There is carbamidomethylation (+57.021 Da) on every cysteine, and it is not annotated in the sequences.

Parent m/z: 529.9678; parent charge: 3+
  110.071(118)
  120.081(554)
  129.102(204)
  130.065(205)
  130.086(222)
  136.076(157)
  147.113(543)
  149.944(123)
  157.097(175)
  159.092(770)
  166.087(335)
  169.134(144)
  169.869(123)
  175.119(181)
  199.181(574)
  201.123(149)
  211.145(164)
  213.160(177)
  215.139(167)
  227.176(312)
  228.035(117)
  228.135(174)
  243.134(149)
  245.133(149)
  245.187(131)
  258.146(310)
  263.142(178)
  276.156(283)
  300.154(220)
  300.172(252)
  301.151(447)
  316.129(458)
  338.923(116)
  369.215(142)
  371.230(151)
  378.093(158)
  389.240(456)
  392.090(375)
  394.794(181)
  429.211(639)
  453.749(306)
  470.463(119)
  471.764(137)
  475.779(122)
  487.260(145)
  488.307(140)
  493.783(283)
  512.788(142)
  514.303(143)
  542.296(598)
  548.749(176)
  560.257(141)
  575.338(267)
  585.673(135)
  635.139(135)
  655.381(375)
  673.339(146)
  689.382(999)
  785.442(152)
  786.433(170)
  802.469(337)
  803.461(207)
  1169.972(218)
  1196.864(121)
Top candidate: ILWELMINSVIEK (confidence 0.99)
Chemical formula: C74H122N16O20S; Calculated mass: 1586.8742 Da; Error: +4.6 ppm; Bond coverage: 10 of 12; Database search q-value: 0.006; Residues whose order the peaks leave open: W3-E4
Ions assigned: 129.102 is y1-H2O | 130.086 is y1-NH3 | 147.113 is y1 | 159.092 is immonium W | 199.181 is a2 | 213.160 is int. VI | 215.139 is int. EL-CO | 227.176 is b2 | 228.135 is int. IN | 243.134 is int. EL | 245.133 is int. LM | 258.146 is y2-H2O | 276.156 is y2 | 300.172 is int. LW | 301.151 is int. NSV | 316.129 is int. WE | 371.230 is y3-H2O | 389.240 is y3 | 429.211 is int. LWE | 487.260 is int. ELMI | 488.307 is y4 | 514.303 is a4 | 542.296 is b4 | 560.257 is int. WELM | 575.338 is y5 | 655.381 is b5 | 689.382 is y6 | 785.442 is y7-NH3 | 802.469 is y7

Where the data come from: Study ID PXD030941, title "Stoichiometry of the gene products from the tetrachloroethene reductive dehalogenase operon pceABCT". Species sampled: Dehalobacter restrictus. Enzyme used for proteolysis: trypsin. Spectra were acquired by HCD fragmentation; the instrument was Orbitrap Exploris 480.